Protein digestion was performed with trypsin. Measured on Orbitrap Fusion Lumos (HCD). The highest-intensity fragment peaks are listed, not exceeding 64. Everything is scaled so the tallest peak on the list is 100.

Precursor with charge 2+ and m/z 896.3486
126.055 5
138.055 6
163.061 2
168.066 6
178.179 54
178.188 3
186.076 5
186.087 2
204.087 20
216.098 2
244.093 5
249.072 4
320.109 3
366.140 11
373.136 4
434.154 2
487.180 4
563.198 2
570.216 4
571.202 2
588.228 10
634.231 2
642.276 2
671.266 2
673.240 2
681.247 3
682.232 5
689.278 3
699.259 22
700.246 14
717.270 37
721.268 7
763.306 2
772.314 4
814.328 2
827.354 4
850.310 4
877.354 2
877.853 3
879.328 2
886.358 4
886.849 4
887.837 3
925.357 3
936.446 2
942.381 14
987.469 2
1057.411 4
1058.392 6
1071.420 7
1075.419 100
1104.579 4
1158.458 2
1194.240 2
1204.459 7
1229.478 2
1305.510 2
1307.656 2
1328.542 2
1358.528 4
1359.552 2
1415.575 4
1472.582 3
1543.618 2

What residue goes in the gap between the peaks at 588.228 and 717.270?
The spacing comes out at 129.042. That corresponds to glutamate (E), residue mass 129.043.

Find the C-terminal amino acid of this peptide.
D, that is, aspartate.

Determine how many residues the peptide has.
Residues: 17.

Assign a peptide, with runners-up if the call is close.
- NEENTEPGAESAENADD (0.99)

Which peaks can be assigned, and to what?
y11 = 1075.419; b6 = 717.270; b6-H2O = 699.259; b9 = 942.381; b6-NH3 = 700.246; b5 = 588.228; b10 = 1071.420; y7 = 721.268; y12 = 1204.459; y11-NH3 = 1058.392; b2 = 244.093; b13 = 1358.528; y11-H2O = 1057.411; b4 = 487.180; y8 = 850.310; b3 = 373.136; b5-H2O = 570.216; y2 = 249.072; precursor-NH3²⁺ = 887.837; a6 = 689.278; b9-NH3 = 925.357; b14 = 1472.582; y3 = 320.109; b15 = 1543.618; y5 = 563.198; b11 = 1158.458; y4 = 434.154; int(NA) = 186.087; y6 = 634.231; y13 = 1305.510; a2 = 216.098; b5-NH3 = 571.202; b7 = 814.328